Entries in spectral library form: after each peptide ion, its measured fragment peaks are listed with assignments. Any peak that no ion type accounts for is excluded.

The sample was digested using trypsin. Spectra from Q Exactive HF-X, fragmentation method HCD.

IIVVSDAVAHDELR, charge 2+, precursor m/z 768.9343
[
175.121 26 y1
185.167 5 IV-CO internal
199.183 58 a2
213.163 9 IV internal
227.178 100 b2
288.207 15 y2
312.233 4 IVV internal
326.248 62 b3
373.177 5 VSDA internal
417.251 11 y3
425.319 9 b4
513.265 5 y9^2
532.280 11 y4
556.778 15 y10^2
606.313 21 y11^2
655.847 39 y12^2
669.341 21 y5
712.393 12 y13^2
740.376 39 y6
839.448 20 y7
910.486 25 y8
1025.516 22 y9
1112.547 70 y10
1211.617 44 y11
1310.685 33 y12
]
Conf.: secure, 99%